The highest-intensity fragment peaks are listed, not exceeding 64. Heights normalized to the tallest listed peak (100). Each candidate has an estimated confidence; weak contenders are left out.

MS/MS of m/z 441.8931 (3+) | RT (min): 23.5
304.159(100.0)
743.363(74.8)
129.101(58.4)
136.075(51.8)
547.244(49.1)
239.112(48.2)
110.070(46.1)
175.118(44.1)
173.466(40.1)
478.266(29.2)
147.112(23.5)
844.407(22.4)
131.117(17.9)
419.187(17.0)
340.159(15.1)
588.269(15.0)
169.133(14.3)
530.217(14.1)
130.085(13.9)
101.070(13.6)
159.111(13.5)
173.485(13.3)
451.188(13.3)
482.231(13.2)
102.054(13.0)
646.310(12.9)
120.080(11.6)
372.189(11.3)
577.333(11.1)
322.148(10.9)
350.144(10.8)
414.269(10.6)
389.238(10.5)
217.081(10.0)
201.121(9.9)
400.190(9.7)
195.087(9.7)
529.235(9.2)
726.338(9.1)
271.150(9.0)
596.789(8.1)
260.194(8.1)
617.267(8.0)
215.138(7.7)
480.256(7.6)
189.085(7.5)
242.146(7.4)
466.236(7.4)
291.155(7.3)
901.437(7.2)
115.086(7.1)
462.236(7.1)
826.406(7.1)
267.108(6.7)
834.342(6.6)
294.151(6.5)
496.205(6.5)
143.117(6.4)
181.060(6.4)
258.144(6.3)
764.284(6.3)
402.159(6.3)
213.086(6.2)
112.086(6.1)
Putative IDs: {"LQTHTPVQDER": "high, 99%"}
PTMs: none
Chemical formula: C55H90N18O20
Theoretical neutral mass: 1322.6579 Da
Cleavages seen: 8 of 10
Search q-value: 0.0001
Measured neutral mass: 1322.657 Da
Ion assignments:
304.159  y2
743.363  y6
547.244  y4
239.112  internal TH
110.070  imm(H)
175.118  y1
844.407  y7
419.187  y3
340.159  internal THT
530.217  y4-NH3
101.070  imm(Q)
482.231  y8-H2O(2+)
102.054  imm(E)
646.310  y5
372.189  y6(2+)
322.148  internal THT-H2O
529.235  y4-H2O
726.338  y6-NH3
596.789  y10-H2O(2+)
480.256  b4
242.146  b2
291.155  b5(2+)
462.236  b4-H2O
826.406  y7-H2O
402.159  y3-NH3
112.086  imm(R-NH3)

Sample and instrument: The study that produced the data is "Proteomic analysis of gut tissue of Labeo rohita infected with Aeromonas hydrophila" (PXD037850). Sample origin: Labeo rohita. Conditions of this sample: material: intestine tissue; treatment: vehicle (PBS injection); time: 48 hours post infection. The protease here was trypsin. Recorded with HCD fragmentation (instrument: Orbitrap Fusion).